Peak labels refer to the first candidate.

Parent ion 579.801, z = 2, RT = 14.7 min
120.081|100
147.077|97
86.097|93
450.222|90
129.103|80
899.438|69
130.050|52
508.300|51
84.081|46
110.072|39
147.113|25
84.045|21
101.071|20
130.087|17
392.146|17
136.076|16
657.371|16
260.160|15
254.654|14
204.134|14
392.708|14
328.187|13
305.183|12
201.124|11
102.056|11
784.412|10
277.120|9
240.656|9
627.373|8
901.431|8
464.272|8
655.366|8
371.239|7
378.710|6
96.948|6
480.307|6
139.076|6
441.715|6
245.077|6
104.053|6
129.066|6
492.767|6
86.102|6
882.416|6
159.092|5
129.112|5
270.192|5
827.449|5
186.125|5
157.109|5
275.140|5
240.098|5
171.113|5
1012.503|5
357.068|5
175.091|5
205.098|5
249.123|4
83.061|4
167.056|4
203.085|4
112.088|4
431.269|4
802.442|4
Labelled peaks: y1 +Q (147.08); y2 +I (260.16); b2 +RL (270.19); b3 +T (371.24); b4 +H (508.30); b4^2 (254.65); b5 +F (655.37); b5^2 (328.19); b6 +E (784.41); b6^2 (392.71); b7 +D (899.44); b7^2 (450.22); y1-H2O (129.07); y1-NH3 (130.05); b7-NH3 (882.42); b7-NH3^2 (441.72); a1 (129.11); a4 (480.31); a5 (627.37); int. ED (245.08); int. FE-CO (249.12); int. FE (277.12); int. FED (392.15); Imm-E-H2O (84.05); Imm-L/I (86.10); Imm-Q (101.07); Imm-E (102.06); Imm-H (110.07); Imm-R-NH3 (112.09); Imm-F (120.08)
Putative IDs:
1) RLTHFEDIQ	99%
Modifications: none | Theoretical neutral mass: 1157.5829 Da | Cleavages seen: 7 of 8 | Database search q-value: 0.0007 | Species: Nitrospira moscoviensis | Residues whose order the peaks leave open: R1-L2

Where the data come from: Source species: Nitrospira moscoviensis. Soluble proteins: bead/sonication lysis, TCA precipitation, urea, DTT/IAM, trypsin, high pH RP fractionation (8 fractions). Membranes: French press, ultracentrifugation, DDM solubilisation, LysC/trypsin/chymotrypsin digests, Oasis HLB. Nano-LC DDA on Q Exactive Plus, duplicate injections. Recorded for this sample: strain: M-1; genome: NZ_CP011801.1; material: cells; medium: NOB mineral salts medium with nitrite; setting: membrane bioreactor, steady state; extract: membrane protein fraction (DDM solubilised). Proteolytic enzyme: trypsin.